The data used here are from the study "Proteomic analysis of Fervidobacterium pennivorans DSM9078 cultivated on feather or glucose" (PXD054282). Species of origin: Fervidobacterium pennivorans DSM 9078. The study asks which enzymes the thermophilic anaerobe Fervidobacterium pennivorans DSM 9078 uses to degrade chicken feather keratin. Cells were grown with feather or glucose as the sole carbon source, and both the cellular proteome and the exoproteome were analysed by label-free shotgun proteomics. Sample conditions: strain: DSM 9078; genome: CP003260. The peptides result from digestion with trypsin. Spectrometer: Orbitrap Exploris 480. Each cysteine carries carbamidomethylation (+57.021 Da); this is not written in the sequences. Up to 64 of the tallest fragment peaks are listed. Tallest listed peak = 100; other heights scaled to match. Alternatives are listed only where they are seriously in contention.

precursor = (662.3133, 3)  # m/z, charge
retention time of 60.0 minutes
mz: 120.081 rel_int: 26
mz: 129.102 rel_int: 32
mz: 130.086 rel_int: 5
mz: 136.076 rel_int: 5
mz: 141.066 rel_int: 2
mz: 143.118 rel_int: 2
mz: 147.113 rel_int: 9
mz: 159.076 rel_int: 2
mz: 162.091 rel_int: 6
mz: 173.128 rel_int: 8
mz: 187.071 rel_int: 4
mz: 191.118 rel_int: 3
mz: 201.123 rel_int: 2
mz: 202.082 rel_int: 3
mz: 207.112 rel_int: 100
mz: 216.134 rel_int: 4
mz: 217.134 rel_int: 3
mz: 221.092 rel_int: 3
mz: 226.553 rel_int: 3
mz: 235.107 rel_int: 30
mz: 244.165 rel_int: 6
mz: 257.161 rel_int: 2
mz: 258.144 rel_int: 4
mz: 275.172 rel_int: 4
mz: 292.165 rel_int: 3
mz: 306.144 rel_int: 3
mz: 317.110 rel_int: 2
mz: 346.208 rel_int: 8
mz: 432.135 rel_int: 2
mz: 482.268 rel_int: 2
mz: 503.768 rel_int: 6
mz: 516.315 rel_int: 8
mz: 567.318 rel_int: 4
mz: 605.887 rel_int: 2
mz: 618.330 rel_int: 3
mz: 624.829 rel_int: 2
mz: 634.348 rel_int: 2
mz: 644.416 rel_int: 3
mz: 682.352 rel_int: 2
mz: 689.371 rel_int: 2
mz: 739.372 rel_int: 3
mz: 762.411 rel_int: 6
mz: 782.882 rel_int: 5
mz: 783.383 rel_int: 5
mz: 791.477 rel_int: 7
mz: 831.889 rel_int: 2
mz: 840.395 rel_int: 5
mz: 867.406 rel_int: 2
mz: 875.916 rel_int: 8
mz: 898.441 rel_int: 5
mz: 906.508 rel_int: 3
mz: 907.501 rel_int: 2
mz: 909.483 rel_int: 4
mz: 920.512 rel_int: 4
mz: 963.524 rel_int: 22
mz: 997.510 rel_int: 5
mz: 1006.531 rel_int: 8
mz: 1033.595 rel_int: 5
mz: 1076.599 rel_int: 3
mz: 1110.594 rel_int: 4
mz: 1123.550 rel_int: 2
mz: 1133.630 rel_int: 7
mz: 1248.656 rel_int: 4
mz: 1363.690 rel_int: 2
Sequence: SFADSNDDGIGDFKGIAQK 99%
Formula: C85H129N23O32; Error: +0.3 ppm; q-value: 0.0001; Organism: Fervidobacterium pennivorans
Ion assignments:
mz: 120.081 rel_int: 26 annotation: imm. F
mz: 129.102 rel_int: 32 annotation: y1-H2O+
mz: 130.086 rel_int: 5 annotation: y1-NH3+
mz: 136.076 rel_int: 5 annotation: ?
mz: 141.066 rel_int: 2 annotation: ?
mz: 143.118 rel_int: 2 annotation: ?
mz: 147.113 rel_int: 9 annotation: y1+
mz: 159.076 rel_int: 2 annotation: int(AD-CO)
mz: 162.091 rel_int: 6 annotation: ?
mz: 173.128 rel_int: 8 annotation: ?
mz: 187.071 rel_int: 4 annotation: int(AD)
mz: 191.118 rel_int: 3 annotation: ?
mz: 201.123 rel_int: 2 annotation: ?
mz: 202.082 rel_int: 3 annotation: int(SN)
mz: 207.112 rel_int: 100 annotation: a2+
mz: 216.134 rel_int: 4 annotation: ?
mz: 217.134 rel_int: 3 annotation: ?
mz: 221.092 rel_int: 3 annotation: ?
mz: 226.553 rel_int: 3 annotation: ?
mz: 235.107 rel_int: 30 annotation: b2+
mz: 244.165 rel_int: 6 annotation: ?
mz: 257.161 rel_int: 2 annotation: y2-H2O+
mz: 258.144 rel_int: 4 annotation: y2-NH3+
mz: 275.172 rel_int: 4 annotation: y2+
mz: 292.165 rel_int: 3 annotation: ?
mz: 306.144 rel_int: 3 annotation: b3+
mz: 317.110 rel_int: 2 annotation: int(DSN)
mz: 346.208 rel_int: 8 annotation: y3+
mz: 432.135 rel_int: 2 annotation: int(DSND)
mz: 482.268 rel_int: 2 annotation: y9++
mz: 503.768 rel_int: 6 annotation: ?
mz: 516.315 rel_int: 8 annotation: y5+
mz: 567.318 rel_int: 4 annotation: y11++
mz: 605.887 rel_int: 2 annotation: ?
mz: 618.330 rel_int: 3 annotation: ?
mz: 624.829 rel_int: 2 annotation: y12++
mz: 634.348 rel_int: 2 annotation: ?
mz: 644.416 rel_int: 3 annotation: y6+
mz: 682.352 rel_int: 2 annotation: y13++
mz: 689.371 rel_int: 2 annotation: ?
mz: 739.372 rel_int: 3 annotation: y14++
mz: 762.411 rel_int: 6 annotation: ?
mz: 782.882 rel_int: 5 annotation: y15++
mz: 783.383 rel_int: 5 annotation: y15++ 13C
mz: 791.477 rel_int: 7 annotation: y7+
mz: 831.889 rel_int: 2 annotation: y16-NH3++
mz: 840.395 rel_int: 5 annotation: y16++
mz: 867.406 rel_int: 2 annotation: y17-NH3++
mz: 875.916 rel_int: 8 annotation: y17++
mz: 898.441 rel_int: 5 annotation: ?
mz: 906.508 rel_int: 3 annotation: y8+
mz: 907.501 rel_int: 2 annotation: ?
mz: 909.483 rel_int: 4 annotation: ?
mz: 920.512 rel_int: 4 annotation: ?
mz: 963.524 rel_int: 22 annotation: y9+
mz: 997.510 rel_int: 5 annotation: ?
mz: 1006.531 rel_int: 8 annotation: ?
mz: 1033.595 rel_int: 5 annotation: ?
mz: 1076.599 rel_int: 3 annotation: y10+
mz: 1110.594 rel_int: 4 annotation: ?
mz: 1123.550 rel_int: 2 annotation: ?
mz: 1133.630 rel_int: 7 annotation: y11+
mz: 1248.656 rel_int: 4 annotation: y12+
mz: 1363.690 rel_int: 2 annotation: y13+